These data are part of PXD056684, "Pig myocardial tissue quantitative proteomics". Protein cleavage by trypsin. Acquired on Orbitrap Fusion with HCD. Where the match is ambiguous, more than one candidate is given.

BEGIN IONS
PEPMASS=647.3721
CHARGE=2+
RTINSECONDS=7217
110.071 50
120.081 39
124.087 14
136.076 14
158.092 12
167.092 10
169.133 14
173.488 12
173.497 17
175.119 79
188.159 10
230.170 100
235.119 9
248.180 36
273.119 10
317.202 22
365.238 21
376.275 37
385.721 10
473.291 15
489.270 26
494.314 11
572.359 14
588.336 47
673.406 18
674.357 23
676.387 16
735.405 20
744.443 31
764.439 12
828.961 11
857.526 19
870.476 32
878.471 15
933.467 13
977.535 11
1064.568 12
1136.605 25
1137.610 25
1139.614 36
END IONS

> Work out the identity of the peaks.
175.119	y1
878.471	y8
977.535	y9
489.270	y9 2+
317.202	b1
473.291	b3
572.359	b4
673.406	b5
744.443	b6
857.526	b7
158.092	y1-NH3
273.119	y2-NH3
120.081	immonium F
230.170	whole tag

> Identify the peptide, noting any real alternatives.
(tmt)-SVGVTALFDR 99%

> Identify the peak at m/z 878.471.
At m/z 878.471 the ion is y8, which denotes the last 8 residues (GVTALFDR), charge 1+.